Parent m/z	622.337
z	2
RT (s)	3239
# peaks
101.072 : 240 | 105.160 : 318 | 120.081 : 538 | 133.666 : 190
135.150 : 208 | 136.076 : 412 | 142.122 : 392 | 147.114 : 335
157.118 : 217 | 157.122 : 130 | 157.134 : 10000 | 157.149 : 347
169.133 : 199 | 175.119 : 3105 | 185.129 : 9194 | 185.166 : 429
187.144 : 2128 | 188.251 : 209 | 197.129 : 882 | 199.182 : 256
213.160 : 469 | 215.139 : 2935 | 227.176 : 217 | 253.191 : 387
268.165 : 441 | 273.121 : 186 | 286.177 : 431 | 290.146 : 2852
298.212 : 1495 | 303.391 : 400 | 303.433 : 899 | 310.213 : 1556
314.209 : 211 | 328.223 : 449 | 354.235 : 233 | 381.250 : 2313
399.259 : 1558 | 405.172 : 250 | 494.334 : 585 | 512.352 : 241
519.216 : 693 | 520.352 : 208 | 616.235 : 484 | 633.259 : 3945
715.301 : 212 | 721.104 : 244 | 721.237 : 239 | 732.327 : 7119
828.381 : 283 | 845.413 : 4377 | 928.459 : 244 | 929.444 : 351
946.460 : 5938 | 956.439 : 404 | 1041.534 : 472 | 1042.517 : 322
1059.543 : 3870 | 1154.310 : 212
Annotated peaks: 157.134 -> a(2) | 175.119 -> y(1) | 185.129 -> b(2) | 185.166 -> internal-LV-CO | 187.144 -> internal-LT-CO | 197.129 -> internal-LT-H2O | 199.182 -> internal-IL-CO | 213.160 -> internal-LV | 215.139 -> internal-LT | 227.176 -> internal-IL | 273.121 -> y(2)-NH3 | 290.146 -> y(2) | 298.212 -> b(3) | 310.213 -> internal-ILT-H2O | 314.209 -> internal-TLV | 328.223 -> internal-ILT | 381.250 -> b(4)-H2O | 399.259 -> b(4) | 405.172 -> y(3) | 494.334 -> b(5)-H2O | 519.216 -> y(4) | 616.235 -> y(5)-NH3 | 633.259 -> y(5) | 715.301 -> y(6)-NH3 | 732.327 -> y(6) | 828.381 -> y(7)-NH3 | 845.413 -> y(7) | 946.460 -> y(8) | 1041.534 -> y(9)-H2O | 1042.517 -> y(9)-NH3 | 1059.543 -> y(9)
Best match: AILTLVNNDDR
Posterior probability: 0.99
Close rivals: none in contention
Modifications: none
Formula: C52H90N16O19
Theoretical neutral mass: 1242.6568 Da
Bonds covered: 9 of 10
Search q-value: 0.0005
Precursor neutral mass: 1242.659 Da

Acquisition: Peptides were generated by digestion with trypsin. The spectra were recorded with HCD fragmentation.